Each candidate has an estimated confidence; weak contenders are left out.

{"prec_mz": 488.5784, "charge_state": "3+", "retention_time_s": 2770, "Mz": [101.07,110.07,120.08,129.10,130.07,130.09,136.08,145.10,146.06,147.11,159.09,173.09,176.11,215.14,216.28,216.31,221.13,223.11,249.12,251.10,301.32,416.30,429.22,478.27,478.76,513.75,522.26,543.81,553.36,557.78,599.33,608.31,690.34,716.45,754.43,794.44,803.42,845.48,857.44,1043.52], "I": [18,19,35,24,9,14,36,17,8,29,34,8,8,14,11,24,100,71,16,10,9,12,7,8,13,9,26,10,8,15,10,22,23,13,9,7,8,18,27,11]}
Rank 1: TFTAWCNSHLRK (prob. 99%)
Mods: none
Chemical formula: C65H98N20O17S
Theoretical neutral mass: 1462.7140 Da
Share of listed intensity explained: 58%
What each peak is: 147.11 [y1], 416.30 [y3], 553.36 [y4], 754.43 [y6], 857.44 [y7], 429.22 [y7^2], 1043.52 [y8], 522.26 [y8^2], 557.78 [y9^2], 608.31 [y10^2], 249.12 [b2], 129.10 [y1-H2O], 130.09 [y1-NH3], 513.75 [y8-NH3^2], 221.13 [a2], 145.10 [internal-TA-CO], 173.09 [internal-TA], 110.07 [Imm-H], 120.08 [Imm-F], 159.09 [Imm-W]

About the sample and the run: Organism(s): Mus musculus. Sample details: strain: C57BL/10J; extract: SDS lysate, MED FASP LysC and trypsin digest. Digested with trypsin. MS instrument: Q Exactive HF | fragmentation: HCD.